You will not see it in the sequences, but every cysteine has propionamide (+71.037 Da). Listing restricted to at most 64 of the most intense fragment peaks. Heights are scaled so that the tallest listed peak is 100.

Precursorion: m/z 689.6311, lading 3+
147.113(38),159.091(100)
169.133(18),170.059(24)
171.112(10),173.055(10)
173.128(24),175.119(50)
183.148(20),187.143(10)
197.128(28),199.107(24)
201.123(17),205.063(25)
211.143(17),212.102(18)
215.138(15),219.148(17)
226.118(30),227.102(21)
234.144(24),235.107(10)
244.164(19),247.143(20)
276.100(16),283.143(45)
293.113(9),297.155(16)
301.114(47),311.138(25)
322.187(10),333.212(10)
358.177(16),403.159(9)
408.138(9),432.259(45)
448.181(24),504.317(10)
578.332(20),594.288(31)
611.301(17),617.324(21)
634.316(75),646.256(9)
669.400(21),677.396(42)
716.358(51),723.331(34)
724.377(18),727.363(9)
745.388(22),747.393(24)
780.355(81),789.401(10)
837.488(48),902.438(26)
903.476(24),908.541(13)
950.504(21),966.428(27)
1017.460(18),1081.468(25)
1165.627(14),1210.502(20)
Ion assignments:
147.11 → y1+
234.14 → y2+
333.21 → y3+
594.29 → y5+
723.33 → y6+
780.36 → y7+
966.43 → y8+
1081.47 → y9+
1210.50 → y10+
173.06 → b2+
301.11 → b3+
448.18 → b4+
716.36 → y7-CH4SO+
902.44 → y8-CH4SO+
1017.46 → y9-CH4SO+
408.14 → int. YED
159.09 → W immonium
Peptide call: GDQFVFYEDWGENM[Oxidation]VSK
Est. probability: 99%
Modifications: oxidation on M14; Chemical formula: C93H127N21O31S; Theoretical neutral mass: 2065.8728 Da; Bonds covered: 12 of 16; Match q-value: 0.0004; Order not shown by the fragments: G1-D2, V5-Y7, N13-M14

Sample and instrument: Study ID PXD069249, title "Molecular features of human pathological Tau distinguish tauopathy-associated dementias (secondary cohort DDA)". The sample derives from Homo sapiens. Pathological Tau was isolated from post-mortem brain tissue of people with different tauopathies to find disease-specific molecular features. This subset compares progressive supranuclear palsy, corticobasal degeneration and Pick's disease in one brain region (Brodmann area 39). The proteins had been digested by trypsin. Acquired on Q Exactive HF with HCD.